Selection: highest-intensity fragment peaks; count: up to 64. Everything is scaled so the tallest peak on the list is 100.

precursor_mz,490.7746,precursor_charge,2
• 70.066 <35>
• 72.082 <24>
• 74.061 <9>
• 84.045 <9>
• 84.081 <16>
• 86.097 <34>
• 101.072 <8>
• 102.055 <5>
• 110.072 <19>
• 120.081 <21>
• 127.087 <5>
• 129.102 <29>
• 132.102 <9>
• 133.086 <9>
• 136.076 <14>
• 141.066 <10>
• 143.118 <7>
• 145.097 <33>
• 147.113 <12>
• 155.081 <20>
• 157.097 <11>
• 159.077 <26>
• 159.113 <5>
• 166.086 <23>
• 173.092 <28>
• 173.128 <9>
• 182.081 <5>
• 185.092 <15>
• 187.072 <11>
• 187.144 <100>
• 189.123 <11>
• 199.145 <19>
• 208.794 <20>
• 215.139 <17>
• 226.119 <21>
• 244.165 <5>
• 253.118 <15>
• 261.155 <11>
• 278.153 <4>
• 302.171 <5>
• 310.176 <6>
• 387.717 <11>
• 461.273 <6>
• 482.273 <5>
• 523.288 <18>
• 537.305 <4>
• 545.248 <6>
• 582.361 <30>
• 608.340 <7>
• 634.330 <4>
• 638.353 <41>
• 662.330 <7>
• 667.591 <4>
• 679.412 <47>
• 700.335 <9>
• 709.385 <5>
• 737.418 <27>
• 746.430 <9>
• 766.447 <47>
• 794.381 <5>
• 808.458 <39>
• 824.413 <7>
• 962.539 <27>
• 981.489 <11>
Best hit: ATAVTNLYK (99%)
Mods: none; Calculated mass: 979.5338 Da; Matched intensity: 33%; Bond coverage: 6 of 8; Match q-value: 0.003; Neutral mass: 979.535 Da; Order not shown by the fragments: A1-T2, N6-L7
Peak labels:
72.082 immonium V
74.061 immonium T
84.081 immonium K-17
86.097 immonium L/I
129.102 y1-18
136.076 immonium Y
145.097 a2
147.113 y1
155.081 b2-18
173.092 b2
226.119 b3-18
310.176 y2
537.305 y4
638.353 y5
737.418 y6
808.458 y7
Likely interfering peptide: TISPPLQPK, charge 2, m/z 490.79; its peaks: b2 215.139, y2 244.165, b3 302.171, y5 582.361, y6 679.412, y7 766.447

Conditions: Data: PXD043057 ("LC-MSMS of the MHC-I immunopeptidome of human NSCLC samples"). This one is from Homo sapiens. Experimental condition: material: lung tumor tissue; clinical group: non-small cell lung carcinoma; extract: MHC class I immunoprecipitation (W6/32), eluted peptides. A protease was not used on the sample before the peptides were measured. Run on orbitrap.